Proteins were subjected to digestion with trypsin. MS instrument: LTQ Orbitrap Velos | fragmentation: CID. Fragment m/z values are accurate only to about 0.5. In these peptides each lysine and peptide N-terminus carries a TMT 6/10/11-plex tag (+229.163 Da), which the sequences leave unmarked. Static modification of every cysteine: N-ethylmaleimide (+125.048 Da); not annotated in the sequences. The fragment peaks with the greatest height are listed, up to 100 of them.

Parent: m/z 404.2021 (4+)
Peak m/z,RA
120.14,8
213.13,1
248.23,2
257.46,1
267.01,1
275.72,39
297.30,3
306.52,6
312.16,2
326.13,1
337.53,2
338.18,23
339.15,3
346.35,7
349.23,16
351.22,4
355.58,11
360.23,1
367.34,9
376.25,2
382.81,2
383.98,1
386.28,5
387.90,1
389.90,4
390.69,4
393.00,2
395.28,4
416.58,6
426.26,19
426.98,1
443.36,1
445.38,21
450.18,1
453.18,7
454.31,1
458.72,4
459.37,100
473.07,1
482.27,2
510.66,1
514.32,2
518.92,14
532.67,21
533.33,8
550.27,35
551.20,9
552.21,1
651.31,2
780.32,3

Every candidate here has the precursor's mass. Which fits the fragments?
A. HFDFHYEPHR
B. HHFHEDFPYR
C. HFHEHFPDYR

C. Matching the b and y ions to the spectrum gives 8 for A, 10 for B and 20 for C.

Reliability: 0.99
Ions assigned: 120.14: Imm-F; 275.72: y4++; 338.18: y2+; 349.23: y5++; 355.58: b6+++; 367.34: b1+; 426.26: b8+++; 453.18: y3+; 454.31: y3+ iso1; 459.37: b5++; 482.27: y7++; 532.67: b6++; 550.27: y4+; 551.20: y4+ iso1; 780.32: b4+